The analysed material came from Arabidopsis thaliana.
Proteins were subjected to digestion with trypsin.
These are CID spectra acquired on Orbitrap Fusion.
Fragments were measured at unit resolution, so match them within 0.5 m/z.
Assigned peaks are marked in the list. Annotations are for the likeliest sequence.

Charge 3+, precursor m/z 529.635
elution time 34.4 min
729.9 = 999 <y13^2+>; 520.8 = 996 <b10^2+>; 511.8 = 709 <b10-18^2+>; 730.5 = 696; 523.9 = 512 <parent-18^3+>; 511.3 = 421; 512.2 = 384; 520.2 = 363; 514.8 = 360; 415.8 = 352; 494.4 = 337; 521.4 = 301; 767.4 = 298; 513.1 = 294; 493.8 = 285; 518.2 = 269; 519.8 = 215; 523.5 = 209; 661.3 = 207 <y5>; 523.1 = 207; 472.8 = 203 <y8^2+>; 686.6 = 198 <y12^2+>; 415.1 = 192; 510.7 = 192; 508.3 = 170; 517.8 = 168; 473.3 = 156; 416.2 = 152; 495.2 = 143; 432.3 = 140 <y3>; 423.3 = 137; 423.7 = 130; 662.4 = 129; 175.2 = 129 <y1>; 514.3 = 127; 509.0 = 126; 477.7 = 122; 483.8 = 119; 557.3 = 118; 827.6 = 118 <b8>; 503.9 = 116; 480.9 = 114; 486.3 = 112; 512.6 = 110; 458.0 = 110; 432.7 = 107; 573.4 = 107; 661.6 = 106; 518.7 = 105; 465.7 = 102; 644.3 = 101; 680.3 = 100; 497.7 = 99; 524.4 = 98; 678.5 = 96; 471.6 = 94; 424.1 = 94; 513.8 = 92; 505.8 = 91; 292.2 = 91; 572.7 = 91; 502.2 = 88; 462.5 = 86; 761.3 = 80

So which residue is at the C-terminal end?
Arginine, i.e. R.

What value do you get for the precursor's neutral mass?
Subtract 1.00728 from the m/z and multiply the result by 3: 1585.883 Da.

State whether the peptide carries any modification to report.
Negative.

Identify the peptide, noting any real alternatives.
KSQSLVALVNDKER, probability 0.99

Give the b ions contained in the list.
b8 and b10.

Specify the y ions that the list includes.
y1, y3, y5, y8, y12 and y13.

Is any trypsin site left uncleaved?
Missed after K1 and K12; count 2.